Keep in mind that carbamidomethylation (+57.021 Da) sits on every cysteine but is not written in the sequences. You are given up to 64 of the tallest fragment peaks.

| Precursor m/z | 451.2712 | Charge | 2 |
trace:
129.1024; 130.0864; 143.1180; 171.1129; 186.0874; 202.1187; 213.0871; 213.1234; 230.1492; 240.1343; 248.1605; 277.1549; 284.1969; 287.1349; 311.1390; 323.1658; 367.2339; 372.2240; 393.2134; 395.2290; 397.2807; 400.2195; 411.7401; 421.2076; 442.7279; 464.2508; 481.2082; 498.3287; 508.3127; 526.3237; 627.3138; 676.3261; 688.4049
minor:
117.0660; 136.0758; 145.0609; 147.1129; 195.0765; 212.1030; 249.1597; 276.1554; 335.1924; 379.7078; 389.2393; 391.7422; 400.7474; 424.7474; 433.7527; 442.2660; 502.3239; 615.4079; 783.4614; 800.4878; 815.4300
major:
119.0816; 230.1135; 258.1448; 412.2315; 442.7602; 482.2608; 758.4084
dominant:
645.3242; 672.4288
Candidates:
#1 TQGLLLEK, probability 99%
Theoretical neutral mass: 900.5280 Da | Precursor mass error: -0.2 ppm | Neutral mass: 900.528 Da | Order taken from the database: none
Identified fragments: 672.4288 = y6, 230.1135 = b2, 258.1448 = y2-H2O, 442.7602 = prec-NH3^2, 783.4614 = y7-NH3, 442.2660 = prec-H2O^2, 391.7422 = y7-H2O^2, 389.2393 = y3, 502.3239 = y4, 147.1129 = y1, 276.1554 = y2, 400.7474 = y7^2, 212.1030 = b2-H2O, 800.4878 = y7, 615.4079 = y5, 202.1187 = a2, 287.1349 = b3, 284.1969 = int(GLL), 129.1024 = y1-H2O, 143.1180 = int(GL-CO), 213.0871 = b2-NH3, 186.0874 = int(QG), 397.2807 = int(GLLL), 130.0864 = y1-NH3, 171.1129 = int(GL), 400.2195 = b4, 372.2240 = a4
Probable co-eluting peptide: SGLYFSTK, 2+, precursor 451.73. Ions: 145.0609 = b2, 248.1605 = y2, 335.1924 = y3, 421.2076 = b4, 482.2608 = y4, 645.3242 = y5, 758.4084 = y6, 815.4300 = y7

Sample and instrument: Recorded for this sample: run type: standard. Ion dissociation was performed by HCD. Source: synthetic peptides.